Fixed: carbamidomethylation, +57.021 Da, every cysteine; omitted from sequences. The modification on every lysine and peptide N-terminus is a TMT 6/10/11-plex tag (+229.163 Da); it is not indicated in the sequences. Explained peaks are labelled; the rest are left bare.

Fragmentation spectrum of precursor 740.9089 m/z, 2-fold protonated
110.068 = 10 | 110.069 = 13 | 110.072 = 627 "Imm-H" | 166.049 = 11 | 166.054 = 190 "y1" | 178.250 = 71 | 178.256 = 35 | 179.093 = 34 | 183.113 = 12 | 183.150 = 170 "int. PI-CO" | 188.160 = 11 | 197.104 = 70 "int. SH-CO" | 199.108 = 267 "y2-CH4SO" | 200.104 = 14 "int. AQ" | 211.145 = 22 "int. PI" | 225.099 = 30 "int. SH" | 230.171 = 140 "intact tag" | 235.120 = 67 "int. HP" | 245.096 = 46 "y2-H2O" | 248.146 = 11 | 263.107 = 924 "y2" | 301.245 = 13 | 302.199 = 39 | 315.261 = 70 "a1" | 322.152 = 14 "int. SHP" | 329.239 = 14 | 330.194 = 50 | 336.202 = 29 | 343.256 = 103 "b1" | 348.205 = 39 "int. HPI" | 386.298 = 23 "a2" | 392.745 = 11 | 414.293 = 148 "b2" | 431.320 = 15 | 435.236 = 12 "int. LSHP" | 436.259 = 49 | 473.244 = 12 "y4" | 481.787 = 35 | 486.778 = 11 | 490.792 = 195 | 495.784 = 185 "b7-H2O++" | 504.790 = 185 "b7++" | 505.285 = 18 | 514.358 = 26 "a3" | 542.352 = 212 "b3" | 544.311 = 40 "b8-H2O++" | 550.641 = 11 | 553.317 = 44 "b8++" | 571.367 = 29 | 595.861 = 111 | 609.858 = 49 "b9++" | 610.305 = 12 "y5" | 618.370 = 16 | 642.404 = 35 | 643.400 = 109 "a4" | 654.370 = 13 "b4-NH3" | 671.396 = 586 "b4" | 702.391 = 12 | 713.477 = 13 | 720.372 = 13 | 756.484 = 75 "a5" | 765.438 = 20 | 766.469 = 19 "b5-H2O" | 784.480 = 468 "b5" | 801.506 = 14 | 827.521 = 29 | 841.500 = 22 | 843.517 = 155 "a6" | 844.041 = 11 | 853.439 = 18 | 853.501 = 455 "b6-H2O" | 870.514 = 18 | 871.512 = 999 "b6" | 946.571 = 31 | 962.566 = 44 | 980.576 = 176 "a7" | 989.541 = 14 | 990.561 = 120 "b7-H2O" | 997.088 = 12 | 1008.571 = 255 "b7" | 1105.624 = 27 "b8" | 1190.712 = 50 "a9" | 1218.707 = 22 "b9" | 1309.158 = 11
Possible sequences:
  LAQELSHPIPM[Oxidation], medium, 70%
  LAQELSHPIP[Oxidation]M, very low, 25%
Localization is not certain.
Source protein: GTPase HflX (hflX, B8FWD8)

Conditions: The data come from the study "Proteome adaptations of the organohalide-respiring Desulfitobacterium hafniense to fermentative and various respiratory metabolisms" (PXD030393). Organism of origin: Desulfitobacterium hafniense DCB-2. Desulfitobacterium hafniense strain DCB-2 was grown in six conditions (pyruvate fermentation and five respiratory combinations of electron donors: pyruvate, lactate, H2; and acceptors: fumarate, the organohalide 3-chloro-4-hydroxyphenylacetate) to identify proteins linked to each energy metabolism. Triplicate cultures (18 samples) were split over two TMT10plex sets with a pooled bridge channel, each set fractionated into 12 OFF-Gel fractions. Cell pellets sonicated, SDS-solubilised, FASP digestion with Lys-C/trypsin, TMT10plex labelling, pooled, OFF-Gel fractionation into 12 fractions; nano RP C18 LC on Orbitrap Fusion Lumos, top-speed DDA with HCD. The peptides come from proteins digested with trypsin. Note that the data were acquired on Orbitrap Fusion Lumos with HCD fragmentation.